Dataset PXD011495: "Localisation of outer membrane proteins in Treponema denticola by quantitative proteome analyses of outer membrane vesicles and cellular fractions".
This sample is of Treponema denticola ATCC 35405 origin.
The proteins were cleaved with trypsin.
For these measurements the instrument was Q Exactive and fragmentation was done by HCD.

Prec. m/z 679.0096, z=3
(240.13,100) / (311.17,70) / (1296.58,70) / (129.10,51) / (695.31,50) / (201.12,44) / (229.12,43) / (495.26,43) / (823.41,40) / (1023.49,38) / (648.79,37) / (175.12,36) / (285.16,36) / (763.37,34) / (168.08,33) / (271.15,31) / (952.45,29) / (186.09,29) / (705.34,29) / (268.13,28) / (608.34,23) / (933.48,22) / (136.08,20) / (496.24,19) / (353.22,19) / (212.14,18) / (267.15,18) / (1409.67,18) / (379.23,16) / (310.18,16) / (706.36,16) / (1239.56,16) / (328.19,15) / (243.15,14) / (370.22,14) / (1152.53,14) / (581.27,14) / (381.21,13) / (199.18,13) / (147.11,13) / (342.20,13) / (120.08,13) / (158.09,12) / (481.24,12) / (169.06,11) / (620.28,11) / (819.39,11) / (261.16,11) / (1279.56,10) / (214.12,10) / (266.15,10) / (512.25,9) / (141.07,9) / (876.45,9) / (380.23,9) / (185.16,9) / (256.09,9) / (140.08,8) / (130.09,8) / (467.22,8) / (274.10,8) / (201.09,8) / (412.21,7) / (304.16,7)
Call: QGVIDIIGSEAEKNNYER
ID confidence: secure
Close rivals: none in contention
Modified residues: none
Molecular formula: C86H139N25O32
Matched intensity: 62%
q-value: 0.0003
Protein: Lipoprotein (TDE_0732, Q73PR4)
Measured neutral mass: 2034.007 Da
Peak identities:
175.12: y1
304.16: y2
467.22: y3
581.27: y4
695.31: y5
823.41: y6
412.21: y6^2
952.45: y7
1023.49: y8
512.25: y8^2
1152.53: y9
1239.56: y10
620.28: y10^2
1296.58: y11
648.79: y11^2
1409.67: y12
705.34: y12^2
819.39: y14^2
186.09: b2
285.16: b3
1279.56: y11-NH3
168.08: b2-H2O
169.06: b2-NH3
267.15: b3-H2O
268.13: b3-NH3
380.23: b4-H2O
381.21: b4-NH3
495.26: b5-H2O
496.24: b5-NH3
608.34: b6-H2O
158.09: a2
201.09: internal EA
201.12: internal ID-CO
229.12: internal ID
256.09: internal GSE-H2O
274.10: internal GSE
328.19: internal VID
342.20: internal IDI
136.08: immonium Y